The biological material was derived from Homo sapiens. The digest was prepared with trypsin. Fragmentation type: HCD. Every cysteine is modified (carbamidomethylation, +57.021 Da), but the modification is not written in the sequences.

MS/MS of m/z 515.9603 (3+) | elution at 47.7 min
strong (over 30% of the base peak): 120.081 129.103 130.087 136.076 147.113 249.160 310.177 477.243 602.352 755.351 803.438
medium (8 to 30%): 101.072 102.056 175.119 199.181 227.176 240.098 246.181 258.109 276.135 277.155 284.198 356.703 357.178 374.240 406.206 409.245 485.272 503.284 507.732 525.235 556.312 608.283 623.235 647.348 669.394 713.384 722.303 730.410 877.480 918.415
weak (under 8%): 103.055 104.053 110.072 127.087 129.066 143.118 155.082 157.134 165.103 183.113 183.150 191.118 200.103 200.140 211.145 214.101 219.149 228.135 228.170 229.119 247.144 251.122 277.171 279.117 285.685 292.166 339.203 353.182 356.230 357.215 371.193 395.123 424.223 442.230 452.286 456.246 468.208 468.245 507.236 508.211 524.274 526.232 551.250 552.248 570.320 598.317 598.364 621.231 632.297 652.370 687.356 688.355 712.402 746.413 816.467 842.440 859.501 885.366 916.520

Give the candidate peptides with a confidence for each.
VKEQLAFQVEQVK [confident, 99%]

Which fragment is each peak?
| m/z | ion |
|---|---|
| 101.07 | immonium Q |
| 102.06 | immonium E |
| 120.08 | immonium F |
| 129.10 | y1-H2O |
| 130.09 | y1-NH3 |
| 147.11 | y1 |
| 211.15 | b2-NH3 |
| 228.17 | b2 |
| 246.18 | y2 |
| 339.20 | b3-H2O |
| 353.18 | int. EQL-H2O |
| 356.23 | y3-H2O |
| 356.70 | y6-H2O^2 |
| 357.18 | int. QVE |
| 357.22 | b3 |
| 371.19 | int. EQL |
| 374.24 | y3 |
| 442.23 | int. EQLA |
| 456.25 | int. VEQV |
| 468.25 | b4-NH3 |
| 485.27 | b4 |
| 503.28 | y4 |
| 602.35 | y5 |
| 652.37 | b6-NH3 |
| 669.39 | b6 |
| 712.40 | y6-H2O |
| 713.38 | y6-NH3 |
| 730.41 | y6 |
| 816.47 | b7 |
| 877.48 | y7 |
Likely co-fragmented peptide: IYFMAGSSR, charge 2, m/z 516.25; its peaks: y1 175.12, b2 277.16, y4 406.21, b3 424.22, y5 477.24, y6 608.28, y7 755.35, y8 918.42